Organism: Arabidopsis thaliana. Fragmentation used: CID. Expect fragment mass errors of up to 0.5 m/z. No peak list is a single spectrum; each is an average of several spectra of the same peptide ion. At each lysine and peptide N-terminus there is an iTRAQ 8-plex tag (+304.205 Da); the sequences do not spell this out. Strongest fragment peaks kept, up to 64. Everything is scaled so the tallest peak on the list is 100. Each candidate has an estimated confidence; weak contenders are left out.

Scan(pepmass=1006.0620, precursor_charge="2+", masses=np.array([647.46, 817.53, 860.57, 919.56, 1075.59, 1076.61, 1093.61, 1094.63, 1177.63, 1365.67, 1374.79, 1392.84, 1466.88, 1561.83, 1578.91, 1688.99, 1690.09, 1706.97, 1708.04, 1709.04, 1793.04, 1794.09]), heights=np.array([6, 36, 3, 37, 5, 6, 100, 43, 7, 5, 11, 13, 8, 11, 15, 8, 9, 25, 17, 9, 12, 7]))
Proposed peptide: QITTETDTPTPAK (confidence 90%)
Mods: only the fixed ones
Monoisotopic mass: 2010.1095 Da
Explained intensity: 65%
Bond coverage: 5 of 12
Species: Arabidopsis thaliana
Residues whose order the peaks leave open: I2-T3, T4-D7, P9-T10, P11-K13
Assigned peaks: 647.46 b3, 817.53 y5, 860.57 b5-NH3, 1075.59 b7-H2O, 1076.61 b7-NH3, 1093.61 b7, 1094.63 b7+i, 1177.63 b8-NH3, 1374.79 b10-H2O, 1392.84 b10, 1561.83 y12-NH3, 1578.91 y12